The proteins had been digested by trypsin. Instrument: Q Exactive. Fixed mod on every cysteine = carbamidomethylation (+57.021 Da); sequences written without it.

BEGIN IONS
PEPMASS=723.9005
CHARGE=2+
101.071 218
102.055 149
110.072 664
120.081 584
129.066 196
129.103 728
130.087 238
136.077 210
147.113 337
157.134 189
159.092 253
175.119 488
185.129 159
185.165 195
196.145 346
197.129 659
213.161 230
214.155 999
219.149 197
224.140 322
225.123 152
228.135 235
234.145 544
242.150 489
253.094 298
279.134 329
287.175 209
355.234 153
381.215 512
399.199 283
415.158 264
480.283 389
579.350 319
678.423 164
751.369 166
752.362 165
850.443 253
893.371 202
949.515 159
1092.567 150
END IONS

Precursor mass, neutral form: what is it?
First m/z − 1.00728, then × 2: 1445.786 Da.

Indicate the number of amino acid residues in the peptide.
Length: 13 residues.

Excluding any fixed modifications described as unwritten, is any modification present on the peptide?
No, nothing to report.

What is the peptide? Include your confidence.
QLINDNAVVVFSK
Match confidence: 0.99

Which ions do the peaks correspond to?
147.113  y_1
234.145  y_2
381.215  y_3
480.283  y_4
579.350  y_5
678.423  y_6
1092.567  y_10
242.150  b_2
355.234  b_3
129.103  y_1-H2O
130.087  y_1-NH3
224.140  b_2-H2O
225.123  b_2-NH3
751.369  b_7-H2O
752.362  b_7-NH3
850.443  b_8-H2O
949.515  b_9-H2O
101.071  a_1
214.155  a_2
228.135  internal IN
415.158  internal NDNA
120.081  immonium F

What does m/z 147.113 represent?
Ion y_1 is the peak at m/z 147.113: the last residue (K), charge 1+.

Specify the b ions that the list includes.
b2 and b3.

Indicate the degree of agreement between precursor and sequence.
Theoretical m/z = 723.9012, thus error = -1.0 ppm.

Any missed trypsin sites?
There are none.